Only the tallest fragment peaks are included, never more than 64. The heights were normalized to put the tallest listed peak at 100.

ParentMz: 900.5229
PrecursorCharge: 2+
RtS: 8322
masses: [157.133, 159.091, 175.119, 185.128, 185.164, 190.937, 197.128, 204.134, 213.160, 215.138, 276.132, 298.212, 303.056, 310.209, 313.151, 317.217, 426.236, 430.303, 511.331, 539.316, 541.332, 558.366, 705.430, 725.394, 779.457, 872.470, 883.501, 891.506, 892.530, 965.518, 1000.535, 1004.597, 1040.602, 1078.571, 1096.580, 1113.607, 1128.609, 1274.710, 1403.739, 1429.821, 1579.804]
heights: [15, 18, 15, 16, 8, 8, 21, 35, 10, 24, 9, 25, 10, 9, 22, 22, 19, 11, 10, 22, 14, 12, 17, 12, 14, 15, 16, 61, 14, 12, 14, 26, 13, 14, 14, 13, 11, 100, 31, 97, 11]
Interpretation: ELKPSQLLWFQLLGK, probability 99%
Modified residues: none
Chemical formula: C87H138N20O21
Explained intensity: 52%
Cleavages seen: 9 of 14
Source protein: Protein C3orf33 (C3orf33, Q6P1S2)
Protein's organism: Homo sapiens
Precursor neutral mass: 1799.031 Da
Fragment matches:
immonium W	159.091
y2	204.134
a2	215.138
internal FQ	276.132
internal PSQ	313.151
y3	317.217
internal PSQL	426.236
y4	430.303
b9-H2O^2	539.316
y5-NH3	541.332
y5	558.366
y6	705.430
internal PSQLLW	725.394
y13^2	779.457
y7	891.506
b8-NH3	892.530
y8	1004.597
y12	1429.821

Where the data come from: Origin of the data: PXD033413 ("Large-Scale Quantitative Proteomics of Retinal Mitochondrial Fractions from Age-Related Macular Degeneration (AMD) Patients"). The sample originates from Homo sapiens. Experimental condition: material: retinal pigment epithelium, organelle-enriched fraction; clinical group: early AMD (Minnesota Grading System stage 2). Peptides were produced with trypsin as the protease. Acquisition instrument: Orbitrap Fusion Lumos.